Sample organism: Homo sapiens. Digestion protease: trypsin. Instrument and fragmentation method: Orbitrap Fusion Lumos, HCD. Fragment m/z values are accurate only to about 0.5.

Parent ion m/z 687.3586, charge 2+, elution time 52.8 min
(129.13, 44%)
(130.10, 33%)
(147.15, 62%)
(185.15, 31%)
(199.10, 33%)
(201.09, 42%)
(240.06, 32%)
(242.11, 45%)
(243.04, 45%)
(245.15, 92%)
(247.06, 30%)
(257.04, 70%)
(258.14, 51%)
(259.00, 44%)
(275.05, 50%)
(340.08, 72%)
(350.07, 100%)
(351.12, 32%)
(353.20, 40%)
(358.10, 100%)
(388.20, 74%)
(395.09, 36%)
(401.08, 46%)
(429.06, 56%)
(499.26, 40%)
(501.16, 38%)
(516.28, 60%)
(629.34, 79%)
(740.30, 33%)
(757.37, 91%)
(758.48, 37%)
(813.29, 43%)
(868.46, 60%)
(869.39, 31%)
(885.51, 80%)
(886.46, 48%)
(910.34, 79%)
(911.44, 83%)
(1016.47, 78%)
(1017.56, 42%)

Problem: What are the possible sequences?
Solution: EDLMQQLQIQK
Posterior probability: 0.99
Runners-up: nothing close

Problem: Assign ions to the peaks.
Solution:
ion	m/z
y_1	147.15
y_2	275.05
y_3	388.20
y_4	516.28
y_5	629.34
y_6	757.37
y_7	885.51
y_8	1016.47
b_2	245.15
b_3	358.10
b_3-H2O	340.08
y_6+i	758.48
y_7+i	886.46
y_8+i	1017.56

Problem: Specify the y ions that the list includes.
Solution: y1, y2, y3, y4, y5, y6, y7 and y8.

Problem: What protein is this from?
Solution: Protein phosphatase 1 regulatory subunit 3A (PPP1R3A, Q16821), residues 117 to 127.

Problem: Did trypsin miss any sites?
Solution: The peptide contains none.

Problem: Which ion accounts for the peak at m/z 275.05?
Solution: The ion at m/z 275.05 is y_2, corresponding to the last 2 residues (QK), charge 1+.